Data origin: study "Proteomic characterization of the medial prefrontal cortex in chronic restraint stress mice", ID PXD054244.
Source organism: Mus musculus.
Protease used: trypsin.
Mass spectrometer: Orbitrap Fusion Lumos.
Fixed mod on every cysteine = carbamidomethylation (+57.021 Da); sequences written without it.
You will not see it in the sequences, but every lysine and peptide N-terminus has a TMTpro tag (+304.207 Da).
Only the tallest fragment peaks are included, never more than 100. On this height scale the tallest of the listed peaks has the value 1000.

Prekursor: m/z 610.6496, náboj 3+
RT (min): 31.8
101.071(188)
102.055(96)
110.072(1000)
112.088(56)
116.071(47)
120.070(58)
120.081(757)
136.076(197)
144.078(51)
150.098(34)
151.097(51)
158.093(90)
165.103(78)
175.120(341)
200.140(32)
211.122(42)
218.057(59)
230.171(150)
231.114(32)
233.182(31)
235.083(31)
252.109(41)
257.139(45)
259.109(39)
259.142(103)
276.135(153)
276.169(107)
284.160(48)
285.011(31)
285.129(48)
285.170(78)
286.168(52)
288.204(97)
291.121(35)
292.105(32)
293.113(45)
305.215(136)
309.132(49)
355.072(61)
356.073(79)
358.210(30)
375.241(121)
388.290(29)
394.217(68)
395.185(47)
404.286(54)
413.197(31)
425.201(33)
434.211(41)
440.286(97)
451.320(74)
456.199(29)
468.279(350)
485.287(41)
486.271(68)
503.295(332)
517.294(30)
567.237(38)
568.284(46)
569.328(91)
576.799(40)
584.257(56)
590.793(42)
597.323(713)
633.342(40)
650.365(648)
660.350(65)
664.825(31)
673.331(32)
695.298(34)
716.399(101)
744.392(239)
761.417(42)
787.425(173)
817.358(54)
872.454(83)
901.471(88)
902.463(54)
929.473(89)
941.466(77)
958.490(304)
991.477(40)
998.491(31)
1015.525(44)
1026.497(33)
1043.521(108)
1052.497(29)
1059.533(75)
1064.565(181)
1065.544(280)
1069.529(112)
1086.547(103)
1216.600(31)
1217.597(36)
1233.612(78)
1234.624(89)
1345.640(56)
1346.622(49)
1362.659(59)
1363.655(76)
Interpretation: YEFQGNHFQVTR (confidence 0.99)
Mods: only the fixed ones
Elemental formula: C77[13C]7H121N21[15N]2O23
Share of listed intensity explained: 74%
Bond coverage: 11 of 11
Neutral mass: 1828.927 Da
Labelled peaks: 110.072 is immonium H, 120.081 is immonium F, 597.323 is b2+, 650.365 is y5+, 468.279 is b1+, 175.120 is y1+, 503.295 is y4+, 958.490 is y8+, 744.392 is b3+, 136.076 is immonium Y, 101.071 is immonium Q, 787.425 is y6+, 276.135 is internal-FQ, 305.215 is tag ion, 375.241 is y3+, 1069.529 is y9-NH3+, 1043.521 is b6+, 276.169 is y2+, 259.142 is y2-NH3+, 1086.547 is y9+, 716.399 is a3+, 440.286 is a1+, 102.055 is immonium E, 569.328 is a2+, 158.093 is y1-NH3+, 1234.624 is y10+ iso1, 929.473 is b5+, 901.471 is y7+, 872.454 is b4+, 1233.612 is y10+, 941.466 is y8-NH3+, 1363.655 is y11+ iso1, 394.217 is y6++, 486.271 is y4-NH3+, 1362.659 is y11+, 1345.640 is y11-NH3+, 112.088 is immonium R-NH3, 309.132 is internal-GNH, 1015.525 is a6+, 590.793 is b7++, 485.287 is y4-H2O+, 252.109 is internal-NH, 633.342 is y5-NH3+, 1217.597 is y10-NH3+ iso1, 1026.497 is b6-NH3+, 413.197 is internal-HFQ, 1216.600 is y10-NH3+, 358.210 is y3-NH3+, 456.199 is internal-GNHF